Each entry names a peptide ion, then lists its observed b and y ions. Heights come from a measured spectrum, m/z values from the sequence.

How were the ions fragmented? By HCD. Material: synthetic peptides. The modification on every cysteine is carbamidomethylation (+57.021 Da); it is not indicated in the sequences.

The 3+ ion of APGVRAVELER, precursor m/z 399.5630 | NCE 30
(169.097, 2) b2,
(175.119, 7) y1,
(304.162, 2) y2,
(417.246, 6) y3,
(436.751, 2) y7++,
(486.285, 6) y8++,
(514.796, 100) y9++,
(546.288, 5) y4,
(563.322, 37) y10++,
(645.357, 1) y5,
(716.394, 2) y6

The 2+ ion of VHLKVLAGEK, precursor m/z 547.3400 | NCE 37
(147.113, 23) y1,
(237.135, 100) b2,
(276.155, 4) y2,
(333.177, 15) y3,
(350.219, 26) b3,
(404.214, 24) y4,
(478.314, 5) b4,
(497.806, 57) y9++,
(517.298, 25) y5,
(577.382, 5) b5,
(616.366, 24) y6,
(690.466, 3) b6,
(744.461, 46) y7,
(761.503, 2) b7,
(818.525, 2) b8,
(857.545, 57) y8,
(947.567, 2) b9,
(994.604, 2) y9

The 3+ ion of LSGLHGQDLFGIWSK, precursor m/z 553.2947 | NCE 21
(201.123, 30) b2,
(234.145, 7) y2,
(347.188, 5) b7++,
(369.203, 43) y6++,
(404.701, 36) b8++,
(420.224, 16) y3,
(425.745, 5) y7++,
(461.243, 45) b9++,
(508.288, 2) b5,
(533.308, 9) y4,
(534.777, 20) b10++,
(547.287, 32) y9++,
(563.288, 7) b11++,
(590.330, 95) y5,
(644.328, 5) y11++,
(700.870, 2) y12++,
(729.380, 73) y13++,
(737.398, 75) y6,
(772.896, 100) y14++,
(808.395, 27) b8,
(850.482, 2) y7,
(921.479, 27) b9,
(1125.569, 2) b11

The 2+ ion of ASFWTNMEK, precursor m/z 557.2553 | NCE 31
(147.113, 14) y1,
(159.076, 16) b2,
(276.155, 10) y2,
(404.687, 6) y6++,
(407.196, 13) y3,
(478.221, 7) y7++,
(521.239, 25) y4,
(622.286, 87) y5,
(808.366, 100) y6,
(955.434, 32) y7,
(1042.466, 13) y8

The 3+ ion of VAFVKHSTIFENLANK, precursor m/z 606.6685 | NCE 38
(147.113, 47) y1,
(171.113, 84) b2,
(261.156, 100) y2,
(318.181, 39) b3,
(332.193, 72) y3,
(385.221, 6) b7++,
(417.250, 8) b4,
(418.219, 5) y7++,
(435.745, 5) b8++,
(445.277, 27) y4,
(559.320, 40) y5,
(630.343, 4) b11++,
(637.330, 17) y11++,
(687.364, 6) b12++,
(688.362, 37) y6,
(701.378, 12) y12++,
(750.912, 3) y13++,
(769.436, 5) b7,
(824.446, 6) y14++,
(835.431, 52) y7,
(836.446, 20) b15++,
(859.965, 4) y15++,
(870.483, 8) b8,
(948.515, 13) y8,
(983.567, 6) b9,
(1049.563, 8) y9,
(1136.595, 19) y10,
(1273.654, 14) y11,
(1401.749, 2) y12